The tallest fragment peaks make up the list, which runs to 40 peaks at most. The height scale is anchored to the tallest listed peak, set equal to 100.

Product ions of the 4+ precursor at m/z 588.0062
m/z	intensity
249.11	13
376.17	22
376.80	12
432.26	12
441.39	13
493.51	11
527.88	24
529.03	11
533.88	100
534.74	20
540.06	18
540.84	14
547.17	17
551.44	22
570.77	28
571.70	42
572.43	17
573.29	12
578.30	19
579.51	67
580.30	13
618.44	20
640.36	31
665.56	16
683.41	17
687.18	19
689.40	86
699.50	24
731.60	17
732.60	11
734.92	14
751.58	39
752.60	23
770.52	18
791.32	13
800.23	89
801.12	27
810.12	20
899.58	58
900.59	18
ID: FHAHEEPEDDHHHLADQER (confident)
PTMs: none | Molecular formula: C99H137N33O35 | Precursor mass error: +0.1 ppm | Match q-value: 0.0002 | Species: Selaginella moellendorffii | Precursor neutral mass: 2347.996 Da | Order not fixed by the main ion series: P7-E8, A15-D16, Q17-R19
Ion assignments: 432.26 (y3); 493.51 (b4); 533.88 (y13^3); 547.17 (y4 or b9^2); 571.70 (y9^2); 578.30 (b14^3); 618.44 (y5); 640.36 (b16^3); 665.56 (y16^3); 687.18 (y11^2); 689.40 (y17^3); 731.60 (y6); 734.92 (y18^3); 751.58 (y12^2 or b6); 800.23 (y13^2); 810.12 (b13^2)

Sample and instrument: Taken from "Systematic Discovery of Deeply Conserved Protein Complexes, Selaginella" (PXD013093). Source organism: Selaginella moellendorffii. Recorded for this sample: run type: fraction series; material: green tissue; extract: native protein extract, size exclusion chromatography; fraction: SEC fraction 06. enzyme=trypsin. Instrument of acquisition: Orbitrap Fusion Lumos. Fragment tolerance: 0.5 m/z.